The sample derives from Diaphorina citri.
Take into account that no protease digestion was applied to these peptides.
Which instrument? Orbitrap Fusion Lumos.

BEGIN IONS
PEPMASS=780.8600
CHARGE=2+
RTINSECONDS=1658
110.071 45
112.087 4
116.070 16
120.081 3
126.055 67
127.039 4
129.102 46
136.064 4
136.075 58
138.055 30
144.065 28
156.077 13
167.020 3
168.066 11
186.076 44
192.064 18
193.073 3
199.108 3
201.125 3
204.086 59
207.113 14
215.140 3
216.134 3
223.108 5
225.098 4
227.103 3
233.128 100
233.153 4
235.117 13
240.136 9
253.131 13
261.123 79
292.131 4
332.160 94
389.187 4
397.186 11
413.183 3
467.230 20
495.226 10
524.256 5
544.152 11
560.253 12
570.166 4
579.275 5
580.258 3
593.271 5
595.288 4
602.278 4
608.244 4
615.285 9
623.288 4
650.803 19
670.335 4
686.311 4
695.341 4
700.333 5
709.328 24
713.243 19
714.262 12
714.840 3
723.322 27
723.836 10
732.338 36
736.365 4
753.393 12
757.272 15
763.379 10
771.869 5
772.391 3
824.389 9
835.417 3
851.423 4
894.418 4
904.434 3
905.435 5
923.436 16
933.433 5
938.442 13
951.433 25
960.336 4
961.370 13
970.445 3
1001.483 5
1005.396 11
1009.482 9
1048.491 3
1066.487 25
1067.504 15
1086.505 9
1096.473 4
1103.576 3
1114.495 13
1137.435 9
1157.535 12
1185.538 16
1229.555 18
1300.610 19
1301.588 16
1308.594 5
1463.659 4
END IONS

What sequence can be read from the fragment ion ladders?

Precursor: m/z 780.8600; charge: 2+; neutral mass: 1559.705 Da.

y fragments, read from the C-terminus, starting with one water and one proton (19.018):
y1 116.070: +97.052 = P
y2 253.131: +137.061 = H
y4 397.186: +144.055 = possibly G + S (order not shown)
y5 560.253: +163.067 = Y
y6 723.322: +163.069 = Y
y8 938.442: +215.120 = possibly K + S (order not shown)
y9 1009.482: +71.040 = A
y10 1066.487: +57.005 = G
y11 1229.555: +163.068 = Y
y12 1300.610: +71.055 = A
y13 1463.659: +163.049 = Y
Subtracting the last y ion from MH+: 97.05 = P

In the b series, reading runs from the N-terminus and begins at a proton (1.007):
b2 261.123: +260.116 = possibly L/I + M(+15.99), or P + Y (order not shown)
b3 332.160: +71.037 = A
b4 495.226: +163.066 = Y
b 623.288: +128.062 = possibly Q, or A + G (order not shown)
b 1001.483: +378.195 = an open gap
b 1308.594: +307.111 = an open gap
Difference between MH+ less water and the last b ion: 234.11 = possibly A + Y, or F + S, or H + P (order not shown)

Reading, N- to C-terminus: PYAYGA[gap 215.120]YY[gap 144.055]HP (unresolved stretches are given as masses).

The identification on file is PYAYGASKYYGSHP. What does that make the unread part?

215.120 = SK (calculated 215.127)
144.055 = GS (calculated 144.053)
The peptide's calculated mass is 1559.704 Da.

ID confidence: confident
Peak assignments:
imm H: 110.071
y(1): 116.070
imm Y: 136.075
int(SK): 216.134
int(SH): 225.098
a(2): 233.128
y(2): 253.131
b(2): 261.123
int(AYG): 292.131
b(3): 332.160
y(4): 397.186
a(4): 467.230
b(4): 495.226
y(5): 560.253
a(6): 595.288
b(11)-H2O^2: 602.278
y(11)^2: 615.285
b(6): 623.288
y(12)^2: 650.803
y(6): 723.322
y(13)^2: 732.338
prec-H2O^2: 771.869
y(8): 938.442
b(9): 1001.483
y(9): 1009.482
y(10)-H2O: 1048.491
y(10): 1066.487
y(11): 1229.555
y(12): 1300.610
b(12): 1308.594
y(13): 1463.659